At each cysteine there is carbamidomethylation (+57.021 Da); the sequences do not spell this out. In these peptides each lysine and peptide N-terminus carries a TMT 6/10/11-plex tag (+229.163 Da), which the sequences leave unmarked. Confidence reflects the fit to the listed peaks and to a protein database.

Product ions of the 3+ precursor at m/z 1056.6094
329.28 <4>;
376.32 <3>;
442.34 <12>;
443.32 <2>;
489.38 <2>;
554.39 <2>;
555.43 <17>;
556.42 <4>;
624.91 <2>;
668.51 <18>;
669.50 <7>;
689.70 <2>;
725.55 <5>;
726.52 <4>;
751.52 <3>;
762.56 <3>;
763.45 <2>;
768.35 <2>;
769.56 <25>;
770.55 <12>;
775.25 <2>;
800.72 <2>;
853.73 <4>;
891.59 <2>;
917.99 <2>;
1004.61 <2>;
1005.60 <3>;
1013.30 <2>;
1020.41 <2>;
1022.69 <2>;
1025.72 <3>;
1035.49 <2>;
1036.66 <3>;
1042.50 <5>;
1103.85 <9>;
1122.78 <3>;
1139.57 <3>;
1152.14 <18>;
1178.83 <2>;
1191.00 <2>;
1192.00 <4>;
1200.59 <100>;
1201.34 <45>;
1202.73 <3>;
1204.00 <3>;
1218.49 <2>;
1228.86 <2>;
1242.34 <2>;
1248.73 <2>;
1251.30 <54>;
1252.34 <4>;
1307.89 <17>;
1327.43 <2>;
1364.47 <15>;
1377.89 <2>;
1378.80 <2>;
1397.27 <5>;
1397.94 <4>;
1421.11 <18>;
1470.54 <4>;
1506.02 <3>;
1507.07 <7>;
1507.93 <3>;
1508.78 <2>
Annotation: 376.32 y1 +K, 489.38 y2 +L, 762.56 y4 +CI, 891.59 y5 +E, 1248.73 y6 +K, 624.91 y6(2+), 853.73 y10(2+), 917.99 y11(2+) +E, 1200.59 y16(2+), 329.28 b1 +V, 442.34 b2 +I, 555.43 b3 +L, 668.51 b4 +I, 769.56 b5 +T, 751.52 b5-18, 443.32 b2 M+1, 556.42 b3 M+1, 669.50 b4 M+1, 763.45 y4 M+1, 770.55 b5 M+1
Rank 1: VILITPPPLCEAAWEKECILK (0.99)
Modifications: only the fixed ones
Precursor mass error: -1.4 ppm
Cleavages seen: 12 of 20
Protein match: Isoamyl acetate-hydrolyzing esterase 1 homolog (Iah1, Q711G3)
Residues whose order the peaks leave open: P6-C10, A12-E15, C18-I19

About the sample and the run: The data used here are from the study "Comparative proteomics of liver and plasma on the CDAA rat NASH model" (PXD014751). Taxon: Rattus norvegicus. Liver homogenised, or plasma depleted of six abundant proteins; SDS denaturation, TCEP/iodoacetamide, acetone precipitation, trypsin/LysC digest, TMT labelling, high-pH reversed-phase fractionation into 8 fractions; nanoLC C18 75 cm, Orbitrap Fusion Lumos SPS-MS3. Protein digestion was performed with trypsin. Fragmentation was carried out by CID, with Orbitrap Fusion Lumos as the instrument. The fragment scans are low resolution (about ±0.5 m/z).